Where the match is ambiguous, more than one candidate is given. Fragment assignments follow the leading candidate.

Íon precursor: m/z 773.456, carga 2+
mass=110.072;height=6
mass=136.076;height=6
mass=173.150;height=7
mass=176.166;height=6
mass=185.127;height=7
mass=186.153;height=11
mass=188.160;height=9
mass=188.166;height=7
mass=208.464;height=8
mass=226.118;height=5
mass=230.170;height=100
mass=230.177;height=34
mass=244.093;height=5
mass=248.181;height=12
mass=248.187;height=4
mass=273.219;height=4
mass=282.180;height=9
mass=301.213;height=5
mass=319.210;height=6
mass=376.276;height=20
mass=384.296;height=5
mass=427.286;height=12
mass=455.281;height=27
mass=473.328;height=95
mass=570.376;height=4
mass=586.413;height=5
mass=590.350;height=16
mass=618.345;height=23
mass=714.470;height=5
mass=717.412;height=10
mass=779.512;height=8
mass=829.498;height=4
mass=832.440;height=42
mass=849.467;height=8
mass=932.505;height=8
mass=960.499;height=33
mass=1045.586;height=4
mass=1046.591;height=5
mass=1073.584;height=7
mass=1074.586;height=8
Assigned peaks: [(376.276, "y1"), (473.328, "y2"), (586.413, "y3"), (714.470, "y4"), (829.498, "y5"), (455.281, "b2"), (618.345, "b3"), (717.412, "b4"), (832.440, "b5"), (960.499, "b6"), (1073.584, "b7"), (427.286, "a2"), (590.350, "a3"), (932.505, "a6"), (1045.586, "a7"), (244.093, "int. DQ"), (136.076, "immonium Y"), (230.170, "tag ion"), (1046.591, "a7 13C"), (1074.586, "b7 13C")]
Match: [TMT6plex]-PQYVDQIPK[TMT6plex] (confidence 99%)
Modified residues: a TMT 6/10/11-plex tag on the N-terminus and a TMT 6/10/11-plex tag on K9; Calculated monoisotopic mass: 1544.8968 Da; Intensity explained: 72%; Cleavages seen: 7 of 8; From protein: ATP-binding cassette sub-family E member 1 (ABCE1, P61221); Location: 170-178; Neutral mass: 1544.897 Da

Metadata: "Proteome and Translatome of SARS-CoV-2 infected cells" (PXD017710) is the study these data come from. Source organism: Homo sapiens. The sample: run type: fraction series; material: cells; fraction: 5. The protease used was trypsin. Mass spectrometer Q Exactive HF, fragmentation HCD.